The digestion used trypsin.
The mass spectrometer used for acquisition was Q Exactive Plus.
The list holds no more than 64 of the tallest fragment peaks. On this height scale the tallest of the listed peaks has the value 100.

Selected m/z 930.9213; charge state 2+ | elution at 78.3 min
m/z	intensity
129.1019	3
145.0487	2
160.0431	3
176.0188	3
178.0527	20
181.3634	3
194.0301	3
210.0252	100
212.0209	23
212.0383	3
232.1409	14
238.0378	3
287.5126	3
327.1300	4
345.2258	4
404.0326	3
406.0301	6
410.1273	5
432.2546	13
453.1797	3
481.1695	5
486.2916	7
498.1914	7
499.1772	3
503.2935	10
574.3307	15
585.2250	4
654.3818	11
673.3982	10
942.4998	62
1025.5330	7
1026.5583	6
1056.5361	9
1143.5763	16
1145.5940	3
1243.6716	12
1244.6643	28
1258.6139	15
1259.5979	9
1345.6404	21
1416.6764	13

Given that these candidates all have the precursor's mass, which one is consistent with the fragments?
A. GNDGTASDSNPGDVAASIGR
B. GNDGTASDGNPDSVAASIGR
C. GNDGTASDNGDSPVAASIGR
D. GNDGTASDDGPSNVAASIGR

Chosen: A (GNDGTASDSNPGDVAASIGR). The counts of b and y ions that match are 12 for A, 10 for B, 10 for C and 10 for D.

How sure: 0.99
Fragment annotation: 942.4998: y10, 1345.6404: y14, 1143.5763: y12, 1258.6139: y13, 574.3307: y6, 232.1409: y2, 1416.6764: y15, 432.2546: y4, 673.3982: y7, 503.2935: y5, 1056.5361: y11, 498.1914: b6-H2O, 345.2258: y3, 585.2250: b7-H2O, 499.1772: b6-NH3